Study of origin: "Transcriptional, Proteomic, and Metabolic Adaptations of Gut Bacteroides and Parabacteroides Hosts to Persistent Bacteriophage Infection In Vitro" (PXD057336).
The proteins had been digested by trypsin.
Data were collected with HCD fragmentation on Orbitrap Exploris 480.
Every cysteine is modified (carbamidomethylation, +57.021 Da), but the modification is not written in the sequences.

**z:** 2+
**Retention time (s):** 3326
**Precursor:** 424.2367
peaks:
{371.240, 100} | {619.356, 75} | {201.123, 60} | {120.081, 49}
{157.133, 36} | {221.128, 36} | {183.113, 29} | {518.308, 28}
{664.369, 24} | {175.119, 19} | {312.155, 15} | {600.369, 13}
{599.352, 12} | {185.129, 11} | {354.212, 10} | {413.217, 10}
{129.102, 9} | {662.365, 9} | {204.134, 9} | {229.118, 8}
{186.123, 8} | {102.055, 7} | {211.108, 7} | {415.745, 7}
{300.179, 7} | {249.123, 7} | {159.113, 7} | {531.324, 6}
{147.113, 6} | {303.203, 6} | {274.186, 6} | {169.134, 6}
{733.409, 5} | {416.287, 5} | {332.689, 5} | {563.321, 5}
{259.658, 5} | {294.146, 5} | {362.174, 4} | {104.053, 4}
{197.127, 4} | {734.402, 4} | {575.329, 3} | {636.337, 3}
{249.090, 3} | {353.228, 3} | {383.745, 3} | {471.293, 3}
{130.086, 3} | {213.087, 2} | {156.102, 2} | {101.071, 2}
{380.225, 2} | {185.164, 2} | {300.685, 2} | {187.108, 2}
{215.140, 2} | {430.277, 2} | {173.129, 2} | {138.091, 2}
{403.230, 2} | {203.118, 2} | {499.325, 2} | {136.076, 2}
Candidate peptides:
1. EVTFPVR (prob. 0.99)
Mods: none
Elemental formula: C39H62N10O11
Calculated monoisotopic mass: 846.4600 Da
Bonds covered: 5 of 6
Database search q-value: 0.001
Residues whose order the peaks leave open: E1-V2
Assigned peaks: {"102.055": "a1", "120.081": "imm(F)", "169.134": "int(PV-CO)", "175.119": "y1", "197.127": "int(PV)", "201.123": "a2", "211.108": "b2-H2O", "221.128": "int(TF-CO)", "229.118": "b2", "249.123": "int(TF)", "259.658": "y4(2+)", "274.186": "y2", "312.155": "b3-H2O", "353.228": "y3-H2O", "354.212": "y3-NH3", "371.240": "y3", "518.308": "y4", "619.356": "y5"}
Probable co-eluting peptide: ALTM[Oxidation]LVGK, 2+, precursor 424.75. Ions: y1 147.113, b2 185.129, y2 204.134, y3 303.203, y4 416.287, y5 563.321, y6 664.369